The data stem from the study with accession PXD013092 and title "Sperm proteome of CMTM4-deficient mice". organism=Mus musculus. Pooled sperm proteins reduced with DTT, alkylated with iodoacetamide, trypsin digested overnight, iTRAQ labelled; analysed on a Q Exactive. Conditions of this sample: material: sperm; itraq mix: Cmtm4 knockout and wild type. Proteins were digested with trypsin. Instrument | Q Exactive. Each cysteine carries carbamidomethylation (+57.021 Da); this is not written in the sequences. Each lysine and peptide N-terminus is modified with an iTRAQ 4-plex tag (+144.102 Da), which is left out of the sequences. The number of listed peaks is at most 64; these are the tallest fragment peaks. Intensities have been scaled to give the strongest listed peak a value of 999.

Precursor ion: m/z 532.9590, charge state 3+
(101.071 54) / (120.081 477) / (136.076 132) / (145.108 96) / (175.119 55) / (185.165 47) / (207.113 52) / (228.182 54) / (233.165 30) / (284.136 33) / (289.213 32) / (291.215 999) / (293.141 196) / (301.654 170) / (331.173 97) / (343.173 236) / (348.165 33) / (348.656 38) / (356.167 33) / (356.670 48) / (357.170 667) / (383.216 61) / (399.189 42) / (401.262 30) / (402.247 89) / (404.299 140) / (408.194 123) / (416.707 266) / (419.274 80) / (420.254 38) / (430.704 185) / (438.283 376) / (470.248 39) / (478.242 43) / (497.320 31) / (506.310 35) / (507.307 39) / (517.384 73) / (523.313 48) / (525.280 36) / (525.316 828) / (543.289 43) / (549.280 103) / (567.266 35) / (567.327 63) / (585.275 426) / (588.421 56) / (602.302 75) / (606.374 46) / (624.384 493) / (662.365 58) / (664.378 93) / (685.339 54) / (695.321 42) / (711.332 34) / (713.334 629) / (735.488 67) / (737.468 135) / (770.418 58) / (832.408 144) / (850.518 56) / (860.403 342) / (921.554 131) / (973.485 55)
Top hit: THSDQFLVSFK
Certainty: firm
Elemental formula: C68[13C]6H113N17[15N]2O20; Monoisotopic mass: 1595.8551 Da; Precursor error: +0.0 ppm; Backbone bonds with an ion: 9 of 10; From protein: ATP synthase F(1) complex subunit gamma, mitochondrial (Atp5f1c, Q91VR2); Residues: 144-154; Precursor neutral mass: 1595.855 Da
Marked peaks: imm Q 101.07, imm F 120.08, whole tag 145.11, b4-H2O 2+ 284.14, y1 291.22, b4 2+ 293.14, b5-H2O 2+ 348.17, b5-NH3 2+ 348.66, b5 2+ 357.17, b2 383.22, b6 2+ 430.70, y2 438.28, b3 470.25, b7-H2O 2+ 478.24, y3-H2O 507.31, y3 525.32, b4-H2O 567.27, b4 585.28, y4-H2O 606.37, y4 624.38, a5 685.34, b5-H2O 695.32, b5 713.33, y5 737.47, a6 832.41, b6 860.40, b7 973.49